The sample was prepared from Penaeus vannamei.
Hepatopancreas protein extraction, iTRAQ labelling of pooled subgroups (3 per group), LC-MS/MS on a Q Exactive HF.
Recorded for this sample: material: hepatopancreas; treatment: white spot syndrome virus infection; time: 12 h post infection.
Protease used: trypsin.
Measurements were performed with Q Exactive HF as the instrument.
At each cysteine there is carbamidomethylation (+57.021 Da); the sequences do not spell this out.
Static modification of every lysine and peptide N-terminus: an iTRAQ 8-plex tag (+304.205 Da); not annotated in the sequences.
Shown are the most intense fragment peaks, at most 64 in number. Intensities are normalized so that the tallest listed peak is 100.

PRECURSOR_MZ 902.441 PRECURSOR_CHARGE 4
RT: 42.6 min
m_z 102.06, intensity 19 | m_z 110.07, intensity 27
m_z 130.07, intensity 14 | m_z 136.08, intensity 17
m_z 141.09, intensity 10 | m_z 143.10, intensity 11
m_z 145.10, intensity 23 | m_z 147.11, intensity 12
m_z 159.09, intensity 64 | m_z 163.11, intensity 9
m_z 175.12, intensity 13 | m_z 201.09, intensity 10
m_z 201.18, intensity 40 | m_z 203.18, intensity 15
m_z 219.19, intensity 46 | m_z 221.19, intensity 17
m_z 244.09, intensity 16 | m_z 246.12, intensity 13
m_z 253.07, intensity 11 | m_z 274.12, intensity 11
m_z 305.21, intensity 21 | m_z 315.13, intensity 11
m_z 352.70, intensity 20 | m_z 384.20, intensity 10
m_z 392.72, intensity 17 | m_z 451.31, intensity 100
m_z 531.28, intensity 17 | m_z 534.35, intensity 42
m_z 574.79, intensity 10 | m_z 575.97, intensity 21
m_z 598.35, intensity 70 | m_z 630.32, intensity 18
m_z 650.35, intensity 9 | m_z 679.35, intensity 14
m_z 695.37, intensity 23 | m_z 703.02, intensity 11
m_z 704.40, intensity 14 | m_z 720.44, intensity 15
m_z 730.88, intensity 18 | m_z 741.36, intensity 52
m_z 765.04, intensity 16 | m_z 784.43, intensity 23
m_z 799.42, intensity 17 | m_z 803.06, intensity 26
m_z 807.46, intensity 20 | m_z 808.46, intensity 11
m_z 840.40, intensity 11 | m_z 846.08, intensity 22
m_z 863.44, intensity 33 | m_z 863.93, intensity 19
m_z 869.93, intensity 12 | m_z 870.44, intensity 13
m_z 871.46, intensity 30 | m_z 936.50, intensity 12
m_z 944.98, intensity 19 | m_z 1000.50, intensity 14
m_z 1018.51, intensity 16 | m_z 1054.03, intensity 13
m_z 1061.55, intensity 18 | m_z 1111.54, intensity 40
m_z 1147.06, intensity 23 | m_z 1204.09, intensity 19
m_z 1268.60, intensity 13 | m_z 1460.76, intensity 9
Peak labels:
y1 +K 451.31
y2 +M[+15.9949] 598.35
y3 +W 784.43
y3^2+ 392.72
y4 +S 871.46
y5 +E 1000.50
b3 +RQD 704.40
b3^2+ 352.70
b6 +LED 1061.55
b6^2+ 531.28
b7^2+ +S 574.79
b9^2+ +LQ 695.37
b10 +A 1460.76
b10^2+ 730.88
b11^2+ +H 799.42
b12^2+ +Q 863.44
b12^3+ 575.97
b13^2+ +Y 944.98
b13^3+ 630.32
b14^2+ +F 1018.51
b14^3+ 679.35
b15^2+ +A 1054.03
b15^3+ 703.02
b16^2+ +D 1111.54
b16^3+ 741.36
b17^2+ +A 1147.06
b17^3+ 765.04
b18^2+ +N 1204.09
b18^3+ 803.06
b19^2+ +E 1268.60
b19^3+ 846.08
y2-64 534.35
y3-64 720.44
y3-17^2+ 384.20
y4-64 807.46
EA internal 201.09
QD internal 244.09
SW-28 internal 246.12
SW internal 274.12
ANE internal 315.13
imm(E) 102.06
imm(H) 110.07
imm(Y) 136.08
imm(W) 159.09
Interpretation: RQDLEDSLQAHQYFADANEAESWM[+15.9949]K
Est. probability: 0.99
Molecular formula: C142[13C]14H236N42[15N]2O52S | Monoisotopic mass: 3605.7306 Da | Intensity explained: 76% | Backbone bonds with an ion: 19 of 24 | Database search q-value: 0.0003 | Protein: Spectrin alpha chain (C7M84_018870, A0A3R7LUE4)